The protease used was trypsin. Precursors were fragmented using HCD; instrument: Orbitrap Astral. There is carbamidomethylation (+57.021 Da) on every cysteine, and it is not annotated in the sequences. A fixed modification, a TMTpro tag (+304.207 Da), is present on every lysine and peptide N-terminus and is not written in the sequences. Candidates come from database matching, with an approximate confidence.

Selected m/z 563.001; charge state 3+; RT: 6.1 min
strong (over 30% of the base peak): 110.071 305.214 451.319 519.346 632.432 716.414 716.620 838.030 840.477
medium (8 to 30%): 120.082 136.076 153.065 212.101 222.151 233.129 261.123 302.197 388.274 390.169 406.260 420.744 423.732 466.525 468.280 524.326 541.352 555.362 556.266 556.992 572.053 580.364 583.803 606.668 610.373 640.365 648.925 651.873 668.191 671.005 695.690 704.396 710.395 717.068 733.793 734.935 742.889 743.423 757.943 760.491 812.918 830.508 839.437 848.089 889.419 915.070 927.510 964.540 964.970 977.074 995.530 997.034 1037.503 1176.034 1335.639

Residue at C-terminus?
K (lysine).

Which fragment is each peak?
451.319 (y1 +K); 580.364 (y2 +E); 743.423 (y3 +Y); 840.477 (y4 +P); 420.744 (y4^2); 927.510 (y5 +S); 406.260 (b1 +T); 519.346 (b2 +I); 632.432 (b3 +I); 760.491 (b4 +Q); 830.508 (b5-NH3); 556.992 (precursor-H2O^3); 136.076 (immonium Y); 305.214 (tag ion)

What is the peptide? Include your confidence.
TIIQSPYEK, probability 0.99

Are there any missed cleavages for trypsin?
There are none.

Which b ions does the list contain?
b1, b2, b3 and b4.

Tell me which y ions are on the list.
y1, y2, y3, y4 and y5.